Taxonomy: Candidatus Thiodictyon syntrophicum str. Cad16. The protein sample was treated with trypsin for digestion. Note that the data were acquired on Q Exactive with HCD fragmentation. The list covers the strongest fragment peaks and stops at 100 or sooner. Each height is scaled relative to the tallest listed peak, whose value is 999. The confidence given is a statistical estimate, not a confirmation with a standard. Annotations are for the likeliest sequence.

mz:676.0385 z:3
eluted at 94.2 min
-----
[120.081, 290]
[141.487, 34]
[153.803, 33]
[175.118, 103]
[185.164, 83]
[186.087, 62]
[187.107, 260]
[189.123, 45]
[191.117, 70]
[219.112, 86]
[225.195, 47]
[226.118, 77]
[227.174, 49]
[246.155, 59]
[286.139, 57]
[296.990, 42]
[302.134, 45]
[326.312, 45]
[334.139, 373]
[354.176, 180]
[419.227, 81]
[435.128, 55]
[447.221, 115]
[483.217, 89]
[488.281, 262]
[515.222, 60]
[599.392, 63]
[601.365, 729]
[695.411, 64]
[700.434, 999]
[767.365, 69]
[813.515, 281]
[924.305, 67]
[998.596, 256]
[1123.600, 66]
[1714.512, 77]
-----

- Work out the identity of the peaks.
  175.12: y1 +R
246.16: y2 +A
488.28: y4 +EI
601.37: y5 +L
700.43: y6 +V
813.52: y7 +I
998.60: y9 +GQ
219.11: b2 +FA
334.14: b3 +D
447.22: b4 +L
191.12: a2
419.23: a4
186.09: GQ internal
226.12: PQ internal
286.14: EVG internal
354.18: PQQ internal
483.22: PQQE internal
120.08: F immonium

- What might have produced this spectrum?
  FADLPQQEVGQIVLEIAR (confidence 99%)

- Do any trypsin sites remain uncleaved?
  There are none.

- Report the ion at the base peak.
  At m/z 700.434: y6, corresponding to the last 6 residues (VLEIAR), charge 1+.

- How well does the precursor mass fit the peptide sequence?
  The theoretical m/z is 676.0371, which gives an error of +2.1 ppm.